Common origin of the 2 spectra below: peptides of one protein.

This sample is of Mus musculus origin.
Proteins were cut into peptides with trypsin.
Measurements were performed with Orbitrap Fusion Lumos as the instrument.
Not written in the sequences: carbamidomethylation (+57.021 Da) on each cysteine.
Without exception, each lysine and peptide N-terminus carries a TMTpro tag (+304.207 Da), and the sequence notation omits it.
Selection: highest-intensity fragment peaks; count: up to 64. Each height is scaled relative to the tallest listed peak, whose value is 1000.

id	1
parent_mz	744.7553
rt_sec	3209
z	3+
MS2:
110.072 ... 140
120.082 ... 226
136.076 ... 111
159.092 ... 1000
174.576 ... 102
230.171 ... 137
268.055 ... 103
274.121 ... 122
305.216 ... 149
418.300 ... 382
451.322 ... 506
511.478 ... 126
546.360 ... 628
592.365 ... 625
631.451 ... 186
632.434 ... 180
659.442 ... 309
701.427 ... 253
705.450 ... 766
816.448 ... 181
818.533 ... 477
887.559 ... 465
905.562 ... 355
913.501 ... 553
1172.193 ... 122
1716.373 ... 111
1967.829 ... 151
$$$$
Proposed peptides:
* TSVLLSWEVPDSYK, very high, 99%
Peak assignments:
| m/z | ion |
|---|---|
| 136.076 | Y immonium |
| 159.092 | W immonium |
| 274.121 | internal-SW |
| 305.216 | tag ion |
| 451.322 | y1 |
| 592.365 | b3 |
| 701.427 | y3 |
| 705.450 | b4 |
| 816.448 | y4 |
| 818.533 | b5 |
| 887.559 | b6-H2O |
| 905.562 | b6 |
| 913.501 | y5 |

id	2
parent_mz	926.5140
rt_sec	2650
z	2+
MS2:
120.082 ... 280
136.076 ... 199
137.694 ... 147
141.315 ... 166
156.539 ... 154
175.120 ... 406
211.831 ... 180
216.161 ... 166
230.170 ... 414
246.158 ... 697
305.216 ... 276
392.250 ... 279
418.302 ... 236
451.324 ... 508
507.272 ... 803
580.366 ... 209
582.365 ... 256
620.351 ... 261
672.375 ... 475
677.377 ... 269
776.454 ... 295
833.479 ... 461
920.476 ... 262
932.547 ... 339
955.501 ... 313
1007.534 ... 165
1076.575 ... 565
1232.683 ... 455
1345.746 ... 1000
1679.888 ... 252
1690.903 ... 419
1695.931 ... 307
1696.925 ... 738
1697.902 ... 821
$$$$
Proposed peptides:
* SDLGVGVFTPTVEAR, very high, 99%
Peak assignments:
| m/z | ion |
|---|---|
| 120.082 | F immonium |
| 175.120 | y1 |
| 246.158 | y2 |
| 305.216 | tag ion |
| 392.250 | b1 |
| 507.272 | b2 |
| 620.351 | b3 |
| 672.375 | y6 |
| 677.377 | b4 |
| 776.454 | b5 |
| 833.479 | b6 |
| 920.476 | y8 |
| 932.547 | b7 |
| 1076.575 | y10 |
| 1232.683 | y12 |
| 1345.746 | y13 |

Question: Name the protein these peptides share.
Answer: Receptor-type tyrosine-protein phosphatase F (Ptprf, A2A8L5).